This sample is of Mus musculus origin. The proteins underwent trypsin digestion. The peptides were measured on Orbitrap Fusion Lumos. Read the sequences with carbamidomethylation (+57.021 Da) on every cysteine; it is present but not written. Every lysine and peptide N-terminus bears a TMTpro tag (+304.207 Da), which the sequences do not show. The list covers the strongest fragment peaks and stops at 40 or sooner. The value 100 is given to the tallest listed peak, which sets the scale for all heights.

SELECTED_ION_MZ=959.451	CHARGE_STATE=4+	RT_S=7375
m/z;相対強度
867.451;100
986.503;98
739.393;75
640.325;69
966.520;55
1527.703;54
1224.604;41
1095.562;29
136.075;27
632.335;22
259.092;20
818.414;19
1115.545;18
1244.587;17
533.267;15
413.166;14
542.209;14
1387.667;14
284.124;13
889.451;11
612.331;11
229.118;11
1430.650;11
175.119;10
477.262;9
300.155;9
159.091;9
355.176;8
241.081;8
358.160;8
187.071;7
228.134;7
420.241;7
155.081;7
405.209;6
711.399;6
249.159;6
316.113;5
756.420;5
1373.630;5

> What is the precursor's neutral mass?
The neutral mass is 3833.775 Da, from (m/z − 1.00728) × 4.

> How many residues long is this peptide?
30 residues long.

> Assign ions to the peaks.
175.119: y1+ +R | 405.209: y3+ +TE | 533.267: y4+ +Q | 632.335: y5+ +V | 818.414: y6+ +W | 889.451: y7+ +A | 986.503: y8+ +P | 1115.545: y9+ +E | 1244.587: y10+ +E | 1373.630: y11+ +E | 1430.650: y12+ +G | 1527.703: y13+ +P | 420.241: b1+ +D | 477.262: b2+ +G | 640.325: b3+ +Y | 739.393: b4+ +V | 867.451: b5+ +Q | 966.520: b6+ +V | 1095.562: b7+ +E | 1224.604: b8+ +E | 1387.667: b9+ +Y | 612.331: a3+ | 711.399: a4+ | 155.081: int(PG) | 187.071: int(AD) | 228.134: int(VQ) | 229.118: int(VE) | 241.081: int(EE-H2O) | 259.092: int(EE) | 284.124: int(EPG) | 300.155: int(IAD) | 316.113: int(GEE) | 355.176: int(PAW) | 358.160: int(VEE) | 413.166: int(EEPG) | 542.209: int(PGEEE) | 136.075: imm. Y | 159.091: imm. W

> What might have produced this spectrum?
DGYVQVEEYIADLYSEEPGEEEPAWVQTER
P(correct): 99%

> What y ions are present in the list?
y1, y3, y4, y5, y6, y7, y8, y9, y10, y11, y12 and y13.

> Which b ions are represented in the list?
b1, b2, b3, b4, b5, b6, b7, b8 and b9.